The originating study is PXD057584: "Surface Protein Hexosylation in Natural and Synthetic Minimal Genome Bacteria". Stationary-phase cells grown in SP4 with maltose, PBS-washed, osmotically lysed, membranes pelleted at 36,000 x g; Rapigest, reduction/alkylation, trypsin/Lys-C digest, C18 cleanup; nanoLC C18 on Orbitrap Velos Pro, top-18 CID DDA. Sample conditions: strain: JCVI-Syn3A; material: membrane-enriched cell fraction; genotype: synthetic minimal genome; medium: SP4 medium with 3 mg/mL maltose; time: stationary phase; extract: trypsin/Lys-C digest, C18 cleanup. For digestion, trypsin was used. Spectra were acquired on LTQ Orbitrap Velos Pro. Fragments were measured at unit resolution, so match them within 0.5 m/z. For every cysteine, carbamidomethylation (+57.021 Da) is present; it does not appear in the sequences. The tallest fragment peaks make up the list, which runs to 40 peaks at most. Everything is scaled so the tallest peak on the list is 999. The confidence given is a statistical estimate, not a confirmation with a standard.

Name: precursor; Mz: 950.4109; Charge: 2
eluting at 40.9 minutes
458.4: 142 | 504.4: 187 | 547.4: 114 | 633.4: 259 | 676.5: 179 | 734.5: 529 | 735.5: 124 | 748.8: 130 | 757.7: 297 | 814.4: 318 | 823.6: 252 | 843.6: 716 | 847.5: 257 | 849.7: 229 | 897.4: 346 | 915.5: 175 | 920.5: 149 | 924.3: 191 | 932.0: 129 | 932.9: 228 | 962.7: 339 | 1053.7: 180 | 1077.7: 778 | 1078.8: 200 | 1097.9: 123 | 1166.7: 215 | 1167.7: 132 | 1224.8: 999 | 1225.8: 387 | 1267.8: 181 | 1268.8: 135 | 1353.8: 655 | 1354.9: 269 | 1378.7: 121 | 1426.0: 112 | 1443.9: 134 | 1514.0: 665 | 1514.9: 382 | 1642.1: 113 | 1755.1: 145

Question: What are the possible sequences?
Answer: SDALCEFDDLTEDELK
Match confidence: high, 99%

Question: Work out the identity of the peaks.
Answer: 504.4 = y4, 547.4 = b5, 633.4 = y5, 676.5 = b6, 734.5 = y6, 735.5 = y6 iso1, 757.7 = y12++, 814.4 = y13++, 823.6 = b7, 847.5 = y7, 849.7 = y14++, 920.5 = b8-H2O, 962.7 = y8, 1053.7 = b9, 1077.7 = y9, 1078.8 = y9 iso1, 1166.7 = b10, 1167.7 = b10 iso1, 1224.8 = y10, 1225.8 = y10 iso1, 1267.8 = b11, 1268.8 = b11 iso1, 1353.8 = y11, 1354.9 = y11 iso1, 1378.7 = b12-H2O, 1514.0 = y12, 1514.9 = y12 iso1